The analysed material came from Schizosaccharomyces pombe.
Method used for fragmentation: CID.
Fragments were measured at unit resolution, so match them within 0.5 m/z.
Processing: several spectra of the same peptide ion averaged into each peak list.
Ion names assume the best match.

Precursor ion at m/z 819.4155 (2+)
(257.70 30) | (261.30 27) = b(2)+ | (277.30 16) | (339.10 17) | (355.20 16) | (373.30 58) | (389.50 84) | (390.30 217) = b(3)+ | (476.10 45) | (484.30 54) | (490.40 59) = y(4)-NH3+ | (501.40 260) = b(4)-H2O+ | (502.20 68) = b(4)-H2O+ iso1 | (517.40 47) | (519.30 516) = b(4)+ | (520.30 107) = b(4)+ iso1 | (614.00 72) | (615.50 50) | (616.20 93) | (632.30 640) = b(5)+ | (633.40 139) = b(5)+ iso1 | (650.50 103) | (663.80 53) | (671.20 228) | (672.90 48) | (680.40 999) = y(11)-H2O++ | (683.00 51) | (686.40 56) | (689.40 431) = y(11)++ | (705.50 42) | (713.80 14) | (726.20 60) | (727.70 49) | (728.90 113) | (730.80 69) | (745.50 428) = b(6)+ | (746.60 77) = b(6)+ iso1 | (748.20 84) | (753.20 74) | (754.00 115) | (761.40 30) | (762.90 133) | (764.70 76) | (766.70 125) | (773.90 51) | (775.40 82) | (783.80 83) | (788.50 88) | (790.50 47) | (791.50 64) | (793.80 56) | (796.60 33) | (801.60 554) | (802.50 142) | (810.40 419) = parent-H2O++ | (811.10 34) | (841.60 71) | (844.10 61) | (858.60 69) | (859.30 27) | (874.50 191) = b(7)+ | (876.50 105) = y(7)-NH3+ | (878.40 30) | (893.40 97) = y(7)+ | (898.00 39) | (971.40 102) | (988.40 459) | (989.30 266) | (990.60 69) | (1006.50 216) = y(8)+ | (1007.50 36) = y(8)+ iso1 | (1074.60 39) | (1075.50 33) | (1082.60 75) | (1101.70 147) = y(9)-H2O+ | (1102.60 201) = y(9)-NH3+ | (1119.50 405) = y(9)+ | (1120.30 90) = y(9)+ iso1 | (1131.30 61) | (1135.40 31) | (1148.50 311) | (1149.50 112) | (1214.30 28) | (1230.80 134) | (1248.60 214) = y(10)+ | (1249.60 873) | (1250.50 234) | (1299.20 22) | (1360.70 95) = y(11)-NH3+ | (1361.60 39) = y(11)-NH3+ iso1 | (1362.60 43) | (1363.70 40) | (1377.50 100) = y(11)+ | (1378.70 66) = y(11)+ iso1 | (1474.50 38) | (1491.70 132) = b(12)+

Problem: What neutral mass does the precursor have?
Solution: 1636.816 Da, calculated as (m/z − 1.00728) × 2.

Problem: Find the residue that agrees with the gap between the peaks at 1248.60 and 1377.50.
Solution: The observed gap, 128.90, agrees with the residue mass of glutamate (E), 129.04.

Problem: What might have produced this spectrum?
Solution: M[+15.9949]LEELIETRNM[+15.9949]VK
Match probability: 0.99
Not ruled out: -